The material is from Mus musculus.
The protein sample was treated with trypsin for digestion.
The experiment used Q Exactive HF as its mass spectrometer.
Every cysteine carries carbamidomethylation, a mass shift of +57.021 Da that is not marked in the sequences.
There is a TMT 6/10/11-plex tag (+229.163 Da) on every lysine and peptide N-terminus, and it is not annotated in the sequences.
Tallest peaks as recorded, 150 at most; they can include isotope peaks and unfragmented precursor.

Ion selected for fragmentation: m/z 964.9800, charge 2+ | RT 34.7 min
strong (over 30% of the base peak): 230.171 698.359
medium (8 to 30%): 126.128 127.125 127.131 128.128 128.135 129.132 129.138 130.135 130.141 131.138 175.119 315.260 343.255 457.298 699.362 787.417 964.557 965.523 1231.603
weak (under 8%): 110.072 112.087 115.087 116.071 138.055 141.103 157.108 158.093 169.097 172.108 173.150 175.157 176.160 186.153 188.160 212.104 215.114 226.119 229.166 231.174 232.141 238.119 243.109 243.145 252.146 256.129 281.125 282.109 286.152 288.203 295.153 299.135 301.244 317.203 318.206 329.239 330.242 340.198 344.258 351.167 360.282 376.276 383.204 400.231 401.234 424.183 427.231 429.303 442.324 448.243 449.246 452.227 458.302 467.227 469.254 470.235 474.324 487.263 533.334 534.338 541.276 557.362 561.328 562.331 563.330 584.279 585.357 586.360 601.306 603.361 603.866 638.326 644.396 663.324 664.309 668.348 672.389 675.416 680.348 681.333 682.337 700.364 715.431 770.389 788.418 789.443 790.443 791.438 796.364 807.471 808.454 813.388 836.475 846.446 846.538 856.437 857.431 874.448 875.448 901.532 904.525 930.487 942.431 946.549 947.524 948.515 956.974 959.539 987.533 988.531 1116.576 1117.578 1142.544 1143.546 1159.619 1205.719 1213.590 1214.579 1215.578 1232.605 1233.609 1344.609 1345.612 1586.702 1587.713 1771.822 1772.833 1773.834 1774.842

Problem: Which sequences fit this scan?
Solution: LNQSDSIEDPNSPAGR
Estimated confidence: 0.99
Other candidates: -

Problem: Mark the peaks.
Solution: 175.119 [y1] | 232.141 [y2] | 400.231 [y4] | 487.263 [y5] | 601.306 [y6] | 698.359 [y7] | 813.388 [y8] | 942.431 [y9] | 1142.544 [y11] | 1344.609 [y13] | 1586.702 [y15] | 343.255 [b1] | 457.298 [b2] | 585.357 [b3] | 672.389 [b4] | 787.417 [b5] | 874.448 [b6] | 987.533 [b7] | 1116.576 [b8] | 1231.603 [b9] | 157.108 [y1-H2O] | 158.093 [y1-NH3] | 215.114 [y2-NH3] | 286.152 [y3-NH3] | 383.204 [y4-NH3] | 469.254 [y5-H2O] | 470.235 [y5-NH3] | 584.279 [y6-NH3] | 680.348 [y7-H2O] | 681.333 [y7-NH3] | 796.364 [y8-NH3] | 770.389 [b5-NH3] | 856.437 [b6-H2O] | 1213.590 [b9-H2O] | 1214.579 [b9-NH3] | 315.260 [a1] | 429.303 [a2] | 557.362 [a3] | 644.396 [a4] | 959.539 [a7] | 141.103 [int. PA-CO] | 169.097 [int. PA] | 212.104 [int. PN] | 226.119 [int. PAG] | 238.119 [int. SPA-H2O] | 243.109 [int. NQ] | 256.129 [int. SPA] | 281.125 [int. PNS-H2O] | 299.135 [int. PNS] | 467.227 [int. PNSPA] | 112.087 [immonium R-NH3] | 230.171 [cleaved tag] | 126.128 [tag reporter] | 127.125 [tag reporter] | 127.131 [tag reporter] | 128.128 [tag reporter] | 128.135 [tag reporter] | 129.132 [tag reporter] | 129.138 [tag reporter] | 130.135 [tag reporter] | 130.141 [tag reporter] | 131.138 [tag reporter] | 231.174 [cleaved tag isotope] | 344.258 [b1 isotope] | 401.234 [y4 isotope] | 458.302 [b2 isotope] | 586.360 [b3 isotope] | 682.337 [y7-NH3 isotope] | 699.362 [y7 isotope] | 700.364 [y7 2nd isotope] | 788.418 [b5 isotope] | 875.448 [b6 isotope] | 988.531 [b7 isotope] | 1117.578 [b8 isotope] | 1143.546 [y11 isotope] | 1215.578 [b9-NH3 isotope] | 1232.605 [b9 isotope] | 1233.609 [b9 2nd isotope] | 1345.612 [y13 isotope] | 1587.713 [y15 isotope]